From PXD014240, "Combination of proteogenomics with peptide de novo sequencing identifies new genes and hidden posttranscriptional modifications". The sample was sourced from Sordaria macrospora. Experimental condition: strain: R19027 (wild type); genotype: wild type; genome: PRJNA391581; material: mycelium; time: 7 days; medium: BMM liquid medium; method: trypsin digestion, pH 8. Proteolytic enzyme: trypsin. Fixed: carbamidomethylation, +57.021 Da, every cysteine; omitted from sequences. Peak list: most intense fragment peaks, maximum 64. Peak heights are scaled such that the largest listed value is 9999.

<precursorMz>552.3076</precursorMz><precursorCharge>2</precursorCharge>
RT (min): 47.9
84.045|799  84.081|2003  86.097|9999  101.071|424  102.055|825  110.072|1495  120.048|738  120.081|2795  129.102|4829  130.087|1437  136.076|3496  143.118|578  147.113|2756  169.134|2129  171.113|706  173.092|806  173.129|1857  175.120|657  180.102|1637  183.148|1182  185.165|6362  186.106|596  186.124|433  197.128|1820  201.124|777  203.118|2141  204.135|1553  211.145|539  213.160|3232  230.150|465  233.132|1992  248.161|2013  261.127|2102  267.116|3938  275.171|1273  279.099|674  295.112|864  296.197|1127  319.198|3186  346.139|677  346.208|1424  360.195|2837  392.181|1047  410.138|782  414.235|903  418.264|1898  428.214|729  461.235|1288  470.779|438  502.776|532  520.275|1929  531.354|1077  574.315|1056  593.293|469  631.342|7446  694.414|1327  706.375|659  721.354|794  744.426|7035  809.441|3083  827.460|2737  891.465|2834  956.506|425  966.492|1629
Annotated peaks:
147.113 → y1 +K
204.135 → y2 +G
275.171 → y3 +A
346.208 → y4 +A
461.235 → y5 +D
574.315 → y6 +L
631.342 → y7 +G
744.426 → y8 +L
891.465 → y9 +M(ox)
502.776 → y10++ +L
213.160 → b2 +VL
360.195 → b3 +M(ox)
129.102 → y1-H2O
130.087 → y1-NH3
186.124 → y2-H2O
827.460 → y9-CH4SO
470.779 → y10-CH4SO++
296.197 → b3-CH4SO
694.414 → b7-CH4SO
185.165 → a2
143.118 → internal-LG-CO
171.113 → internal-LG
233.132 → internal-LM(ox)-CO
261.127 → internal-LM(ox)
84.081 → immonium K-NH3
86.097 → immonium L/I
Likeliest peptide: VLM(ox)LGLDAAGK
Confidence: good, 90%
Also possible: -
Explained intensity: 57%; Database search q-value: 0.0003; Protein: ADP-ribosylation factor 6 (SMACR_06922, A0A8S8ZYF3); Protein positions: 21-31; Measured neutral mass: 1102.601 Da; Residues the ladder does not order: none